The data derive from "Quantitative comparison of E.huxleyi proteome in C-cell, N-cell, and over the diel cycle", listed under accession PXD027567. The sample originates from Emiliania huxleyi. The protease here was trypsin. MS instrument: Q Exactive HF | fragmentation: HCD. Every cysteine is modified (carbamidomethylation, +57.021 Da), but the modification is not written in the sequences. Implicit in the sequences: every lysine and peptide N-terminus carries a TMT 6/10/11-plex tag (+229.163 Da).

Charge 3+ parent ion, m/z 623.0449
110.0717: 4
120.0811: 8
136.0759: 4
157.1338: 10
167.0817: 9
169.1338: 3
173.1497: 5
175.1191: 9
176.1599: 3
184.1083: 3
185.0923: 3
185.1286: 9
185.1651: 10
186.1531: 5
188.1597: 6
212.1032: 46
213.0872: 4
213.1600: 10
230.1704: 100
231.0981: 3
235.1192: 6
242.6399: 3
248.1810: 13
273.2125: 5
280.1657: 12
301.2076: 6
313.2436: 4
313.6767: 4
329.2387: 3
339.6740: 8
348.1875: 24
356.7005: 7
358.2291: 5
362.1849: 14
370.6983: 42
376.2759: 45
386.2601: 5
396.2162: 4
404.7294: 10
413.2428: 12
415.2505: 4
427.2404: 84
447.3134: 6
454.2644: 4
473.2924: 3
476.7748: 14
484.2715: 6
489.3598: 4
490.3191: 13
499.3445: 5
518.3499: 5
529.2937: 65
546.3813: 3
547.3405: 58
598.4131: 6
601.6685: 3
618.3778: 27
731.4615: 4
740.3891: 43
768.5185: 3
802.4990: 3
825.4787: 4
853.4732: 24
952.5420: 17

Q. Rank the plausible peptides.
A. QGNPNIVIALAGNK (prob. 99%)

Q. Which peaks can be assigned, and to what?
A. [(230.1704, "whole tag"), (358.2291, "b1"), (376.2759, "y1"), (415.2505, "b2"), (473.2924, "y2-NH3"), (490.3191, "y2"), (529.2937, "b3"), (547.3405, "y3"), (618.3778, "y4"), (731.4615, "y5"), (740.3891, "b5"), (802.4990, "y6"), (825.4787, "a6"), (853.4732, "b6"), (952.5420, "b7")]

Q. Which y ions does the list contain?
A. y1, y2, y3, y4, y5 and y6.

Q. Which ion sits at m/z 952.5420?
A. m/z 952.5420, ion b7, the first 7 residues (QGNPNIV), charge 1+.

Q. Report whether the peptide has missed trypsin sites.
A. No.

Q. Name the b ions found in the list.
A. b1, b2, b3, b5, b6 and b7.